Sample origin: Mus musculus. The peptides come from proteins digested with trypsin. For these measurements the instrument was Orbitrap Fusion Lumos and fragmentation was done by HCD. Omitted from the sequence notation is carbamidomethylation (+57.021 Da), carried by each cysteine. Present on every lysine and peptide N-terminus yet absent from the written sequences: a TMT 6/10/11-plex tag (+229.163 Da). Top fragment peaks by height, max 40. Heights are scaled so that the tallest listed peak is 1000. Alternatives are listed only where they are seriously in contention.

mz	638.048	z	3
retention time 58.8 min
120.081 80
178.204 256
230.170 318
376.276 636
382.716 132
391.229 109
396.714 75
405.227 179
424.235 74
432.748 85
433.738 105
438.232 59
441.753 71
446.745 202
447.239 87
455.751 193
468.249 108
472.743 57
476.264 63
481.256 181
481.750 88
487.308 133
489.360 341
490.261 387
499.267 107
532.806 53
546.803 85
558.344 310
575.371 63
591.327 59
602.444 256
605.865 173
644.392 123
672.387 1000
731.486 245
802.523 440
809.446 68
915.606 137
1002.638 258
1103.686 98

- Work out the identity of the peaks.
  376.276 is y1 +K, 489.360 is y2 +I, 602.444 is y3 +L, 731.486 is y4 +E, 802.523 is y5 +A, 915.606 is y6 +I, 1002.638 is y7 +S, 1103.686 is y8 +T, 487.308 is b3 +GSL, 558.344 is b4 +A, 672.387 is b5 +N, 809.446 is b6 +H, 405.227 is b6^2, 455.751 is b7^2 +T, 499.267 is b8^2 +S, 591.327 is b10^2 +IA, 396.714 is b6-17^2, 446.745 is b7-18^2, 447.239 is b7-17^2, 490.261 is b8-18^2, 546.803 is b9-18^2, 644.392 is a5, 230.170 is tag ion

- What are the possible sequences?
  GSLANHTSIAELIK
How sure: 99%

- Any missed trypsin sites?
  There are none.